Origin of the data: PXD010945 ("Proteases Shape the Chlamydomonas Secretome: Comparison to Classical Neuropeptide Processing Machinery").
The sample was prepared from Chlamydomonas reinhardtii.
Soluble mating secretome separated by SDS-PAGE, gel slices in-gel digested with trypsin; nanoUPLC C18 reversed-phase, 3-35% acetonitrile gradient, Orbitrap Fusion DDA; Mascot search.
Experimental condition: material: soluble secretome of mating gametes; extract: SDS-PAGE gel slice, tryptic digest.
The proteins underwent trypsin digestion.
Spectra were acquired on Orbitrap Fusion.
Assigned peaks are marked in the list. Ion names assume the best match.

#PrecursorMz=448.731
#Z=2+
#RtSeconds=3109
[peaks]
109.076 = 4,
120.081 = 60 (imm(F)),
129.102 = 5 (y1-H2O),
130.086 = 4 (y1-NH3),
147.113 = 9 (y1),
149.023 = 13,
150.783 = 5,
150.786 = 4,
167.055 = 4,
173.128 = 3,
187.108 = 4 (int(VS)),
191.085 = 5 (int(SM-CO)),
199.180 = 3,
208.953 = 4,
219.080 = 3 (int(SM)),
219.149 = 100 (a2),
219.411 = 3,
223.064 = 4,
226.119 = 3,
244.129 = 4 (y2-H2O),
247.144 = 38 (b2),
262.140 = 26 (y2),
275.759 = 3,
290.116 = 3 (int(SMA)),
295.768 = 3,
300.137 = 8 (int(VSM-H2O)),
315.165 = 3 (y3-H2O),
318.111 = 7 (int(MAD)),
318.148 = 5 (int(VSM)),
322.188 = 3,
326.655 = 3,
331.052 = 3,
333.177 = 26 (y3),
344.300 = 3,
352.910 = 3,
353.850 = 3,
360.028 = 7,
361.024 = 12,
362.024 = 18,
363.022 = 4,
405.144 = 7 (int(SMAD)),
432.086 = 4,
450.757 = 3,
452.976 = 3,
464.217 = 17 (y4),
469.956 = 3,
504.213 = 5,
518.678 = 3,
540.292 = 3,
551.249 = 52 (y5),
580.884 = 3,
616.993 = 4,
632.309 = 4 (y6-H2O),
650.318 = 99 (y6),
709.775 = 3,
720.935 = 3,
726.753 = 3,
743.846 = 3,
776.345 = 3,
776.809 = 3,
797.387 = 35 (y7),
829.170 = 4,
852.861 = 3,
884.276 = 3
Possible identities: {"VFVSMADK": 0.99}
Modified residues: none | Monoisotopic mass: 895.4473 Da | Matched intensity: 75% | Bonds covered: 7 of 7 | Protein match: Carbamoyl phosphate synthase arginine-specific large chain, chloroplastic (CHLRE_08g358580v5, A0A2K3DGA4) | Location: 1037-1044 | Protein's organism: Chlamydomonas reinhardtii